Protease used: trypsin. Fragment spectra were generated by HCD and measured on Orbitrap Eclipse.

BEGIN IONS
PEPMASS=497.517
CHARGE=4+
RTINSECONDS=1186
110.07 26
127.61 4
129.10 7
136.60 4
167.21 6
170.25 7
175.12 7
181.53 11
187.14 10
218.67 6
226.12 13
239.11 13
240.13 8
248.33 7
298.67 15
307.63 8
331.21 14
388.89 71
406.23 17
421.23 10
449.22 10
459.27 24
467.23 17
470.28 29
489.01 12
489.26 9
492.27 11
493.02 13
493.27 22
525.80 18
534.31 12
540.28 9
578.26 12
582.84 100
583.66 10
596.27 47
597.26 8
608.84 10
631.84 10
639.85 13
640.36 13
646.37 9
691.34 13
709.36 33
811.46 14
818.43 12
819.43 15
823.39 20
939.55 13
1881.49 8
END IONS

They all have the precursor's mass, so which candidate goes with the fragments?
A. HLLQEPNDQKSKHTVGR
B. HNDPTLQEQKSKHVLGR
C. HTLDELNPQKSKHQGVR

It's C: HTLDELNPQKSKHQGVR. Matched b and y ions stand at 2 for A, 1 for B and 19 for C.

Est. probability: 99%
Explained peaks: H immonium 110.07, y1 175.12, int(PQ) 226.12, b2 239.11, y5 2+ 298.67, y3 331.21, y10 3+ 388.89, y7 2+ 406.23, b4-H2O 449.22, y4 459.27, b4 467.23, y8 2+ 470.28, precursor-H2O 4+ 493.02, precursor-NH3 4+ 493.27, y9-NH3 2+ 525.80, y9 2+ 534.31, b5-H2O 578.26, y10 2+ 582.84, y15 3+ 583.66, b5 596.27, y11 2+ 639.85, b6-H2O 691.34, b6 709.36, y7 811.46, y14 2+ 818.43, b7 823.39, y8 939.55